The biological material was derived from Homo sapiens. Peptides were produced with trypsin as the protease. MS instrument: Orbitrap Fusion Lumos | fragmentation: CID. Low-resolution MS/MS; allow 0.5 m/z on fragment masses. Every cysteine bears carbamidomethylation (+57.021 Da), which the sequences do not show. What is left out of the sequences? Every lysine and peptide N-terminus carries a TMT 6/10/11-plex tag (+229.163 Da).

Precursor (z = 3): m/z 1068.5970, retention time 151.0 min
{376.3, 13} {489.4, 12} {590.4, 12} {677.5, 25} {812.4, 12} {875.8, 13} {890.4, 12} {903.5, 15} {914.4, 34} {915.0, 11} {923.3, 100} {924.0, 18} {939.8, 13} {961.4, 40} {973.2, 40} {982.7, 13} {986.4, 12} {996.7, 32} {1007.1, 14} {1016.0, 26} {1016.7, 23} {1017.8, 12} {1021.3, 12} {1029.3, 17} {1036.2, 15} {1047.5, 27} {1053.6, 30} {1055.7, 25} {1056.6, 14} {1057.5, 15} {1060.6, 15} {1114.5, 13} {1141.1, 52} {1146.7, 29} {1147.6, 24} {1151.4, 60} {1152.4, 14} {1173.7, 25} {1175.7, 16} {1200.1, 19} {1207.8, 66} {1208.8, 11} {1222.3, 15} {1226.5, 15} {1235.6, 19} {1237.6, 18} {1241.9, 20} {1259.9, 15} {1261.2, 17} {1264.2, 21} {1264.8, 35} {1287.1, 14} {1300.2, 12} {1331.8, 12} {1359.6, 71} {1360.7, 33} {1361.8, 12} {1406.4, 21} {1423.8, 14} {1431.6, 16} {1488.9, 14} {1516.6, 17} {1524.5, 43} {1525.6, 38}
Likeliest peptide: LCEEEAVIADKNNIENLISTLK (prob. 0.99)
Modified residues: only the fixed ones; Monoisotopic mass: 3202.7728 Da; Precursor error: -1.1 ppm; Share of listed intensity explained: 47%; Bond coverage: 15 of 21; Organism: Homo sapiens; Precursor neutral mass: 3202.769 Da; Stretches of unproven order: C2-E4, A9-D10, K11-N13, E15-N16
Interpreted peaks:
{376.3, 13}[y1] {489.4, 12}[y2] {590.4, 12}[y3] {677.5, 25}[y4] {812.4, 12}[unknown] {875.8, 13}[unknown] {890.4, 12}[b5] {903.5, 15}[y6] {914.4, 34}[unknown] {915.0, 11}[unknown] {923.3, 100}[y12++] {924.0, 18}[unknown] {939.8, 13}[unknown] {961.4, 40}[b6] {973.2, 40}[b13++] {982.7, 13}[unknown] {986.4, 12}[unknown] {996.7, 32}[unknown] {1007.1, 14}[y14-H2O++] {1016.0, 26}[y14++] {1016.7, 23}[unknown] {1017.8, 12}[unknown] {1021.3, 12}[unknown] {1029.3, 17}[unknown] {1036.2, 15}[unknown] {1047.5, 27}[unknown] {1053.6, 30}[unknown] {1055.7, 25}[unknown] {1056.6, 14}[unknown] {1057.5, 15}[unknown] {1060.6, 15}[b7] {1114.5, 13}[unknown] {1141.1, 52}[unknown] {1146.7, 29}[y8] {1147.6, 24}[y8 isotope] {1151.4, 60}[b16++] {1152.4, 14}[unknown] {1173.7, 25}[b8] {1175.7, 16}[unknown] {1200.1, 19}[unknown] {1207.8, 66}[b17++] {1208.8, 11}[unknown] {1222.3, 15}[y18++] {1226.5, 15}[unknown] {1235.6, 19}[unknown] {1237.6, 18}[unknown] {1241.9, 20}[unknown] {1259.9, 15}[y9] {1261.2, 17}[unknown] {1264.2, 21}[b18++] {1264.8, 35}[unknown] {1287.1, 14}[unknown] {1300.2, 12}[unknown] {1331.8, 12}[unknown] {1359.6, 71}[b10] {1360.7, 33}[b10 isotope] {1361.8, 12}[unknown] {1406.4, 21}[unknown] {1423.8, 14}[unknown] {1431.6, 16}[y21++] {1488.9, 14}[unknown] {1516.6, 17}[unknown] {1524.5, 43}[unknown] {1525.6, 38}[unknown]